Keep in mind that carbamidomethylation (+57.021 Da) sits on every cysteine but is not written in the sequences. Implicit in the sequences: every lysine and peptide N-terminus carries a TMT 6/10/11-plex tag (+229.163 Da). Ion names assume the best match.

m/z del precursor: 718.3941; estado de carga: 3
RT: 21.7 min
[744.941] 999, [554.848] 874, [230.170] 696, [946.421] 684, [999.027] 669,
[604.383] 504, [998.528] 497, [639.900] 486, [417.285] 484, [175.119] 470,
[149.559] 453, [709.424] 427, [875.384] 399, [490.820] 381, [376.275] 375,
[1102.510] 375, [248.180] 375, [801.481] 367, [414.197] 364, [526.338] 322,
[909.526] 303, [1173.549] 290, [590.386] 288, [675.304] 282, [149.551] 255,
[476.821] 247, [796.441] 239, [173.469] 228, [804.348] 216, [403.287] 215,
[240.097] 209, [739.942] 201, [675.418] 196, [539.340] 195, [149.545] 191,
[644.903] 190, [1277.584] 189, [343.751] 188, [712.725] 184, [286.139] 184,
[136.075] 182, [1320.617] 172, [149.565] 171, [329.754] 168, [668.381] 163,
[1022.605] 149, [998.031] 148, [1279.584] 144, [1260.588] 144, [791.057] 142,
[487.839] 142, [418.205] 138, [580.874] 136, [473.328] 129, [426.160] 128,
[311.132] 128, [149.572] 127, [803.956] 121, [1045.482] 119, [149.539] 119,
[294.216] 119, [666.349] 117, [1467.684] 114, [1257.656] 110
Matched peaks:
mz,ion
175.119,y1
418.205,y3
675.304,y5
804.348,y6
875.384,y7
946.421,y8
1045.482,y9
1102.510,y10
1173.549,y11
1320.617,y12
1467.684,y13
294.216,b1++
343.751,b2++
417.285,b3++
490.820,b4++
526.338,b5++
554.848,b6++
604.383,b7++
639.900,b8++
675.418,b9++
739.942,b10++
712.725,prec-NH3+++
230.170,whole tag
Putative IDs: {"KVFFAGVAAEQENER": 0.99}
PTMs: only the fixed ones
Chemical formula: C91[13C]8H155N23[15N]2O28
Theoretical neutral mass: 2152.1682 Da
Bonds covered: 12 of 14
Organism: Chaetomium thermophilum
Order not shown by the fragments: Q11-E12, N13-E14

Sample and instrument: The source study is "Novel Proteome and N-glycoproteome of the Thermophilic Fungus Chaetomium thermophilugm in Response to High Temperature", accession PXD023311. Taxon: Thermochaetoides thermophila. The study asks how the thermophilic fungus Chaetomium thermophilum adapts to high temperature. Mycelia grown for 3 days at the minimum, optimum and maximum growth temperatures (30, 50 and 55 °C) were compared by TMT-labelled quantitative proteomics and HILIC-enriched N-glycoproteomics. Recorded for this sample: strain: CGMCC 3.17990; material: mycelium; medium: CCM medium; time: 3 days growth; temperature: 30, 50 and 55 °C mixed in one TMT set; fraction: 8. Protease for the digest: trypsin. Note that the data were acquired on Q Exactive Plus with HCD fragmentation.